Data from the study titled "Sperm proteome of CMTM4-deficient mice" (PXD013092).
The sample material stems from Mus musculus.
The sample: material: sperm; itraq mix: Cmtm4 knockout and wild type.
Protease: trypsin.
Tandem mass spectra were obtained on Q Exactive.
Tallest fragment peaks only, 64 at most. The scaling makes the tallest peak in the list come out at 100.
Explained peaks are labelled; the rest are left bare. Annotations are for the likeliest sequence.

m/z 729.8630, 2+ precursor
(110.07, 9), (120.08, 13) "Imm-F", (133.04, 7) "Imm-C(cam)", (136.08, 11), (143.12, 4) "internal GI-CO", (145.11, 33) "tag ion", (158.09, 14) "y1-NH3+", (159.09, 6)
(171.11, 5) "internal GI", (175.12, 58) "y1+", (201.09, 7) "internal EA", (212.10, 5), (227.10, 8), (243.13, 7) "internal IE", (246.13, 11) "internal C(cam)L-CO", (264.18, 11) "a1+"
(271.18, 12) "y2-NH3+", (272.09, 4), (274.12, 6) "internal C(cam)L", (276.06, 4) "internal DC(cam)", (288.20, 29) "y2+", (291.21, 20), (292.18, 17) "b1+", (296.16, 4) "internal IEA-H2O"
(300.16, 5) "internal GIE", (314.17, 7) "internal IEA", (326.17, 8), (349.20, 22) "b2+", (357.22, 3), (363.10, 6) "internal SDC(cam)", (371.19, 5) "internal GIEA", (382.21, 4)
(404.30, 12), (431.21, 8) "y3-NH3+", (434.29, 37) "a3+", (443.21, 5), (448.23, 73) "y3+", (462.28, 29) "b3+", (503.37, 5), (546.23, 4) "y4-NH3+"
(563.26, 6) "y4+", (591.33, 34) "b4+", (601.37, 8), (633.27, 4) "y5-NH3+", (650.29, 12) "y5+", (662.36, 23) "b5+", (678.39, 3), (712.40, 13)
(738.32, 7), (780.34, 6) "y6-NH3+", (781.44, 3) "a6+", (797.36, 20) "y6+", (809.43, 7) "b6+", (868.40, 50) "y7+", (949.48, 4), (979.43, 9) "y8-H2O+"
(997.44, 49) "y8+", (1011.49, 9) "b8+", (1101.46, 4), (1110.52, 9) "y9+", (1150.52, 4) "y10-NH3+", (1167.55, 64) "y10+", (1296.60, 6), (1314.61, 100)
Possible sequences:
#1 (itraq4)-FGIEAFSDC(cam)LR	confident, 99%
Mods: an iTRAQ 4-plex tag on the N-terminus and carbamidomethylation on C9; Elemental formula: C62[13C]3H99N16[15N]O19S; Calculated monoisotopic mass: 1457.7095 Da; Error: +1.3 ppm; Cleavages seen: 10 of 10; Source protein: D-beta-hydroxybutyrate dehydrogenase, mitochondrial (Bdh1, Q80XN0); Location: 213-223; Taxon: Mus musculus; Neutral mass: 1457.711 Da